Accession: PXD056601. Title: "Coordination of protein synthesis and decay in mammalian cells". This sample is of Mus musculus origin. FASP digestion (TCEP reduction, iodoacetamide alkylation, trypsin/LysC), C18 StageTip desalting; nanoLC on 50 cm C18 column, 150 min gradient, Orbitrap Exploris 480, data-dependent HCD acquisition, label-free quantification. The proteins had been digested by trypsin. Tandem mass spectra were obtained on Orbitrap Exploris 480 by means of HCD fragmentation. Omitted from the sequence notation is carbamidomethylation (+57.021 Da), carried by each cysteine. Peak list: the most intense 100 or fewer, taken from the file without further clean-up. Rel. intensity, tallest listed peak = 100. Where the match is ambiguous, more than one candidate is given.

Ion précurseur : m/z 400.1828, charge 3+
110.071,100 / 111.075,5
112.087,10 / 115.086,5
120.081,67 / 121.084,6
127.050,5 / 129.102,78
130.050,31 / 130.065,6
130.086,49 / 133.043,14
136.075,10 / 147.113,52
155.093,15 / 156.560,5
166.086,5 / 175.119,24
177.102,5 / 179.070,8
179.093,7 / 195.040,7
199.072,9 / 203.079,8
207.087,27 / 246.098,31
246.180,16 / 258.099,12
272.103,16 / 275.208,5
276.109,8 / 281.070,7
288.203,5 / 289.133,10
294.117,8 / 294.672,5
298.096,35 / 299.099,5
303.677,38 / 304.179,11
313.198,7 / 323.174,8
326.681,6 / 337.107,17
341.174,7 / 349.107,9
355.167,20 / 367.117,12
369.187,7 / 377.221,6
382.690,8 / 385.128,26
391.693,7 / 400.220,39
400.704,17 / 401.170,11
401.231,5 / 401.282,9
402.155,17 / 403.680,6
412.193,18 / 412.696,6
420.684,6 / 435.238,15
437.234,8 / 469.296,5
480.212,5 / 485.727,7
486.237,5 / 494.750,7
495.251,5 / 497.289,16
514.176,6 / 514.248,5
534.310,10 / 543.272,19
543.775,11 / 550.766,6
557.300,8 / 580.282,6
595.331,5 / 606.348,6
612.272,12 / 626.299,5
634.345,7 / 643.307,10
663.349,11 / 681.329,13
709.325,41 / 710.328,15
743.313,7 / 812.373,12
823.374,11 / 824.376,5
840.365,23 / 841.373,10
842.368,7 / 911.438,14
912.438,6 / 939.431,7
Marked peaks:
  120.081 imm(F)
  121.084 imm(F) isotope
  129.102 y1-H2O
  130.086 y1-NH3
  133.043 imm(C(cam))
  147.113 y1
  275.208 y2
  323.174 y5-H2O²⁺
  403.680 y6-NH3²⁺
  412.193 y6²⁺
  412.696 y6²⁺ isotope
  435.238 y3
  485.727 y7²⁺
  534.310 y4
  663.349 y5
  823.374 y6
  824.376 y6 isotope
Assignment: NGGFCEVCKK (prob. 0.99)
Modifications: only the fixed ones
Explained intensity: 26%
Bond coverage: 7 of 9
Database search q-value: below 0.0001
Protein match: Prosaposin (Psap, Q61207)
Position in protein: 438-447
Protein's organism: Mus musculus
Residues whose order the peaks leave open: N1-G3